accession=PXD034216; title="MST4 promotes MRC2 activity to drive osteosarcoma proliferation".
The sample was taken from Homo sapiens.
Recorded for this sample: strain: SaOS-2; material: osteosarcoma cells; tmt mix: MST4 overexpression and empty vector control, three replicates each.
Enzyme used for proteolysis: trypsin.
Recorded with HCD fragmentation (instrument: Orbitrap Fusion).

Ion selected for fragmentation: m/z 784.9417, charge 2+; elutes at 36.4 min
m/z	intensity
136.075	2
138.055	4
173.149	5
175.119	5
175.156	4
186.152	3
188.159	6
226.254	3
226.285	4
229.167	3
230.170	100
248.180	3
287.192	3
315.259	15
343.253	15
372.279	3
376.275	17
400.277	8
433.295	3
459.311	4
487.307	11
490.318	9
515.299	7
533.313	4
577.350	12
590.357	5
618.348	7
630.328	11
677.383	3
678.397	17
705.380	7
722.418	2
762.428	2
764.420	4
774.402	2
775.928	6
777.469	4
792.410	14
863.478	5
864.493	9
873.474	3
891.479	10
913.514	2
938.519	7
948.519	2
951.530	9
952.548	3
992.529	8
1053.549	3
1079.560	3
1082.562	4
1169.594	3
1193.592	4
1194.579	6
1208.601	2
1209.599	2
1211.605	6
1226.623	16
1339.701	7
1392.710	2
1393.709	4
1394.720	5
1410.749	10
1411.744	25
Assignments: 376.28 y1, 490.32 y2, 577.35 y3, 678.40 y4, 777.47 y5, 864.49 y6, 951.53 y7, 1082.56 y8, 1169.59 y9, 1226.62 y10, 343.25 b1, 400.28 b2, 487.31 b3, 618.35 b4, 705.38 b5, 792.41 b6, 891.48 b7, 992.53 b8, 1079.56 b9, 1193.59 b10, 1208.60 y10-H2O, 1209.60 y10-NH3, 774.40 b6-H2O, 873.47 b7-H2O, 315.26 a1, 372.28 a2, 459.31 a3, 677.38 a5, 764.42 a6, 775.93 p-H2O^2+, 230.17 whole tag
Sequence: [TMT6plex]-IGSMSSVTSNK[TMT6plex] (very high, 99%)
Modifications: a TMT 6/10/11-plex tag on the N-terminus and a TMT 6/10/11-plex tag on K11
Formula: C60[13C]8H119N15[15N]2O22S
Monoisotopic mass: 1567.8645 Da
Precursor mass error: +2.7 ppm
Explained intensity: 67%
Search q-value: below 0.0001
Species: Homo sapiens